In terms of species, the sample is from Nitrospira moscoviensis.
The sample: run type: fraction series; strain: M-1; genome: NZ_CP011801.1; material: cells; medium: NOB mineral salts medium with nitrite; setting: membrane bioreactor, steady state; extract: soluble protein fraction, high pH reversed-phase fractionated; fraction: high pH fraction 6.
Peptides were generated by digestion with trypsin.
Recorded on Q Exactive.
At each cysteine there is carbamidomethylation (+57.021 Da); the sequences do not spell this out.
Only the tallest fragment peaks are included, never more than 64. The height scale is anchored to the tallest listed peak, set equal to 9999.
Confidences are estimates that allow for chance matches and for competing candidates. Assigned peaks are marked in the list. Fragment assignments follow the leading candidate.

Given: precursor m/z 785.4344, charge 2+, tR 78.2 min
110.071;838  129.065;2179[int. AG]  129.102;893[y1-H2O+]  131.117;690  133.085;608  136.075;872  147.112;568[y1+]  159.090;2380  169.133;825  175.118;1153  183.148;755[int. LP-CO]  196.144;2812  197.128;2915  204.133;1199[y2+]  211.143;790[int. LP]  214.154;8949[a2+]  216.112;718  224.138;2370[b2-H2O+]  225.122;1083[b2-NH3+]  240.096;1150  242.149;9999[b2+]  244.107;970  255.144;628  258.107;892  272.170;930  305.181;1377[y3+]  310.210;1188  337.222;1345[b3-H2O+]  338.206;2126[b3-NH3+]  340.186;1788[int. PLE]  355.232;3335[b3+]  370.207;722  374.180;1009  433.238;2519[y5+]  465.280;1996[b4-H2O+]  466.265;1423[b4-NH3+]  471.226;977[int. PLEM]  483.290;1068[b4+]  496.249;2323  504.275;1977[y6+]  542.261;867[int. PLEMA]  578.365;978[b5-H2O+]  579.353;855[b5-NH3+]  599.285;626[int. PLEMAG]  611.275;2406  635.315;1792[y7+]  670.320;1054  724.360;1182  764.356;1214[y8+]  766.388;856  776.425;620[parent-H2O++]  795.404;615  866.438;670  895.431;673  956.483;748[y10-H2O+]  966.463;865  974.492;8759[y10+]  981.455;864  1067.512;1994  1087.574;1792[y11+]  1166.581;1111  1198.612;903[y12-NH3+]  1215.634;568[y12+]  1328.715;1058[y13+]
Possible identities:
#1 QIIQLPLEMAGATGK 99%
PTMs: none | Precursor error: -3.4 ppm | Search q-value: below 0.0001 | From protein: Small ribosomal subunit protein uS9 (rpsI, A0A0K2GB35) | Residues: 46-60 | Organism: Nitrospira moscoviensis | Observed mass: 1568.854 Da | Order not fixed by the main ion series: Q1-I2, P6-L7, G11-A12